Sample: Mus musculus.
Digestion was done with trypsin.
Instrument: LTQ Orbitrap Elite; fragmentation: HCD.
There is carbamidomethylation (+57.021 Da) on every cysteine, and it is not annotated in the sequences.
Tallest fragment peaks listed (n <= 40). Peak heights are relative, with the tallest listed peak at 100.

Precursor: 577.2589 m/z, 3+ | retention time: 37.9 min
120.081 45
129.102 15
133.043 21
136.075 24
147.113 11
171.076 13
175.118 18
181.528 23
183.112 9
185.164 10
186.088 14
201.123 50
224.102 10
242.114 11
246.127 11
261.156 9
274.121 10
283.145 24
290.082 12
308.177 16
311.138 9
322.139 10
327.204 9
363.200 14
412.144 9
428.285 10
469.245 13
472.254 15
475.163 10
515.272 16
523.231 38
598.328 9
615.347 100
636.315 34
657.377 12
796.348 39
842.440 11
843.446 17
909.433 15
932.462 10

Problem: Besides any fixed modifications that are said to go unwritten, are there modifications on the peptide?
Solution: No, there is none to report.

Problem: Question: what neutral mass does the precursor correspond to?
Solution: Take the m/z, subtract 1.00728, multiply what remains by 3, and you get 1728.755 Da.

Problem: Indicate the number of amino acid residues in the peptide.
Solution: Number of residues: 15.

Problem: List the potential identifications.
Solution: SSFANQGEICLCTSR
ID confidence: very high

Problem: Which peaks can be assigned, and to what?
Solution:
ion	m/z
y1+	175.118
y3+	363.200
y4+	523.231
y5+	636.315
y6+	796.348
y7+	909.433
b3+	322.139
immonium F	120.081
immonium C(cam)	133.043

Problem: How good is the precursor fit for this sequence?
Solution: The calculated m/z is 577.2593, so the error is -0.6 ppm.

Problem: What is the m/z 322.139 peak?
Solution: The identity of the m/z 322.139 peak is b3+: the first 3 residues (SSF), charge 1+.

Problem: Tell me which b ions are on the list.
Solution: b3.

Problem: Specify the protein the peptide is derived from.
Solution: 2-aminomuconic semialdehyde dehydrogenase (Aldh8a1, Q8BH00), residues 278 to 292.